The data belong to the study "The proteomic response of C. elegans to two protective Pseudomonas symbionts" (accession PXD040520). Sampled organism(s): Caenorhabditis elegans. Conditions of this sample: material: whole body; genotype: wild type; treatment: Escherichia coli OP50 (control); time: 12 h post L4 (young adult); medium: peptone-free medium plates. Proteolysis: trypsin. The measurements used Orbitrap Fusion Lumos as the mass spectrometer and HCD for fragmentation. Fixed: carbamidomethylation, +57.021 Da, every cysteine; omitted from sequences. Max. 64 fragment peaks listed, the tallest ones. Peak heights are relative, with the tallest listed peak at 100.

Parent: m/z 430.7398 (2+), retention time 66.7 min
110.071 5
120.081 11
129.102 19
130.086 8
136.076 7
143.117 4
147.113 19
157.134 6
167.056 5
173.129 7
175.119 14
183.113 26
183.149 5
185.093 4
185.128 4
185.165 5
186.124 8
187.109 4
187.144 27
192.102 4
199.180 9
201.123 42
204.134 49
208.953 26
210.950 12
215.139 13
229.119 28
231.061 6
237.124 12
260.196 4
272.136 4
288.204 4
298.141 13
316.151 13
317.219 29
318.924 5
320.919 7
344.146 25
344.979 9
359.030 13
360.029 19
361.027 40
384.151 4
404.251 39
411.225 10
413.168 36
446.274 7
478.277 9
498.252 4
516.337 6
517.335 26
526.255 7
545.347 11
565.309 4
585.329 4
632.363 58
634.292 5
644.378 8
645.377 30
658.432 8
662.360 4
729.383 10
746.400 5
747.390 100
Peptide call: LDDLSIGK
Confidence: almost certain, 99%
Next best: none
Monoisotopic mass: 859.4651 Da
Precursor mass error: -0.1 ppm
Matched intensity: 51%
Bond coverage: 7 of 7
Protein: CSD domain-containing protein (cey-3, P91398)
Residues: 20-27
Taxon: Caenorhabditis elegans
Neutral mass: 859.465 Da
Residues whose order the peaks leave open: none
Fragment matches: 129.102: y1-H2O; 130.086: y1-NH3; 147.113: y1; 186.124: y2-H2O; 187.109: y2-NH3; 201.123: a2; 204.134: y2; 229.119: b2; 231.061: DD internal; 316.151: a3; 317.219: y3; 344.146: b3; 404.251: y4; 517.335: y5; 526.255: b5-H2O; 632.363: y6; 729.383: y7-H2O; 747.390: y7